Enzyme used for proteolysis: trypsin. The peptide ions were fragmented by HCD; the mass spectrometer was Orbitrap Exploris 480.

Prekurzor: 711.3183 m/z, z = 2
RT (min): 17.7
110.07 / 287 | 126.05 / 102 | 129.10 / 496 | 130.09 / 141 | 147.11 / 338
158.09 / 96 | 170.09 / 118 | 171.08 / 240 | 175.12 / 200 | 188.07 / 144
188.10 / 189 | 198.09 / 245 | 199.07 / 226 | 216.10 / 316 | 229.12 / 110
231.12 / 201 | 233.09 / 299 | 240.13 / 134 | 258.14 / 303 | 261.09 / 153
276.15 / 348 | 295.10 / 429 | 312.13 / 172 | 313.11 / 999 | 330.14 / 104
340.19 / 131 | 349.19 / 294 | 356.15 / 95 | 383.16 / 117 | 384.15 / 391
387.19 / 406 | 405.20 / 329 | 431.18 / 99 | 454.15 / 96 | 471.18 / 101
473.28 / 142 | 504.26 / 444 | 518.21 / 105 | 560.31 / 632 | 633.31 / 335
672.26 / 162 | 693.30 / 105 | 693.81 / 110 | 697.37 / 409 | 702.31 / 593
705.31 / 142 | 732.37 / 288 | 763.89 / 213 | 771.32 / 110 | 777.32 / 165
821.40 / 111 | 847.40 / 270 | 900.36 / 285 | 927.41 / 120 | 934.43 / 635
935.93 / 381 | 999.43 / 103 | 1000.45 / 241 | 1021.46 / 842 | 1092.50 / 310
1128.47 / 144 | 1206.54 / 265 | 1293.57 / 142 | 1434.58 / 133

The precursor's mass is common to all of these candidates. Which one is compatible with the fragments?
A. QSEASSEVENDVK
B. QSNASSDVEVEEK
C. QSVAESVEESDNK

QSNASSDVEVEEK, labeled B. Matches among the b and y ions: 4 for A, 14 for B and 4 for C.

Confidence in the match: very strong
Fragment assignments:
y1-H2O	129.10
y1-NH3	130.09
y1	147.11
a2	188.10
b2-H2O	198.09
b2-NH3	199.07
b2	216.10
internal-VE	229.12
y2-H2O	258.14
y2	276.15
b3-H2O	312.13
b3-NH3	313.11
b3	330.14
b4-H2O	383.16
b4-NH3	384.15
y3-H2O	387.19
y3	405.20
internal-SDVE	431.18
b5-NH3	471.18
y4	504.26
y5	633.31
b7-H2O	672.26
precursor-H2O^2	702.31
y6	732.37
b8-H2O	771.32
y7	847.40
b9-H2O	900.36
y8	934.43
b10-H2O	999.43
y9	1021.46
y10	1092.50
b11-H2O	1128.47
y11	1206.54
y12	1293.57